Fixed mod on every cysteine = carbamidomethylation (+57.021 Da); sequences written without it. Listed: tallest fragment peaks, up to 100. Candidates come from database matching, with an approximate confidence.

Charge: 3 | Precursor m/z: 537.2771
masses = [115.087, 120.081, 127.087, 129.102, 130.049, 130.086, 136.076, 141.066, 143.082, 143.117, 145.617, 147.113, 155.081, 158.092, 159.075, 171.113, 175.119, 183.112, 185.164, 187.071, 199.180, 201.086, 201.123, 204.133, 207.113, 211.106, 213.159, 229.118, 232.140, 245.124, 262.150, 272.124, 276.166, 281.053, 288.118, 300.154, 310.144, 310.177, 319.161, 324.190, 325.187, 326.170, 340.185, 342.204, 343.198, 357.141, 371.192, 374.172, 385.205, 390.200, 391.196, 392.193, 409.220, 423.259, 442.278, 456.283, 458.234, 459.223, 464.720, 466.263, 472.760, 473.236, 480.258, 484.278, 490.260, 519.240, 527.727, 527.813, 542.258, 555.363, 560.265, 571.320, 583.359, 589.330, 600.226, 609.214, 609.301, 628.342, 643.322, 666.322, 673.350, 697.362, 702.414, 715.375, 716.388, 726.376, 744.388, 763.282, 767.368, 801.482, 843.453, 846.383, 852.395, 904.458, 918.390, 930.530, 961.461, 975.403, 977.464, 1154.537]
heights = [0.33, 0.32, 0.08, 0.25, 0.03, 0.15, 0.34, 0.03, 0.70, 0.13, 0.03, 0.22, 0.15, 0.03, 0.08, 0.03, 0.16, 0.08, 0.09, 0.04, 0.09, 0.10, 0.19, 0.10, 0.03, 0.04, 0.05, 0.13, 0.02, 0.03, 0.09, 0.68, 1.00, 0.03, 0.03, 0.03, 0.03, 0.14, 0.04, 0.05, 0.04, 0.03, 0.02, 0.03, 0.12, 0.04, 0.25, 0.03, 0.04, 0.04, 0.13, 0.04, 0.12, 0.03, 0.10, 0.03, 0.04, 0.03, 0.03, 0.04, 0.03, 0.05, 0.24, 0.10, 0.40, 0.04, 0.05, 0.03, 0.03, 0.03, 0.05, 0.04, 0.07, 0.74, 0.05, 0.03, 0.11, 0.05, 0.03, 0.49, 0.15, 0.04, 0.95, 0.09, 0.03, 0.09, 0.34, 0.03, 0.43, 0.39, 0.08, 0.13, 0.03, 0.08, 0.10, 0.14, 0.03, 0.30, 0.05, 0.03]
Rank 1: KTNDTLAVTGEAFSR (prob. 99%)
Mods: none
Elemental formula: C68H112N20O25
Monoisotopic mass: 1608.8107 Da
Explained intensity: 27%
Backbone bonds with an ion: 11 of 14
Taxon: Escherichia coli
Observed mass: 1608.809 Da
Identified fragments:
| m/z | ion |
|---|---|
| 272.124 | b5-NH3++ |
| 666.322 | y6 |
| 767.368 | y7 |
| 744.388 | b7 |
| 120.081 | Imm-F |
| 480.258 | y4 |
| 175.119 | y1 |
| 673.350 | b6 |
| 409.220 | y3 |
| 609.301 | y5 |
| 726.376 | b7-H2O |
| 262.150 | y2 |
| 843.453 | b8 |
| 560.265 | b5 |
| 392.193 | y3-NH3 |
| 716.388 | a7 |
| 245.124 | y2-NH3 |
| 158.092 | y1-NH3 |
| 288.118 | TGE internal |
| 459.223 | b4 |
| 542.258 | b5-H2O |
| 472.760 | b9++ |
Probable co-eluting peptide: AAEVLVVDTR, charge 2, m/z 536.80; its peaks: b2 143.082, y2 276.166, b4 371.192, y3 391.196, b5 484.278, y4 490.260, y5 589.330, y6 702.414, y7 801.482, y8 930.530

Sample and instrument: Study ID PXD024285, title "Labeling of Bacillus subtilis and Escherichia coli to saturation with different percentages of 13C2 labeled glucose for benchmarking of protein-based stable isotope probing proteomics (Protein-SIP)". Organisms in this study: Escherichia coli and Bacillus subtilis subsp. subtilis 6051-HGW. Recorded for this sample: strain: K12; material: cells; medium: M9 minimal medium with glucose; treatment: glucose-2-13C labeling; dose: 0% 13C2 glucose (natural abundance). Peptides were generated by digestion with trypsin. The peptide ions were fragmented by HCD; the mass spectrometer was Q Exactive Plus.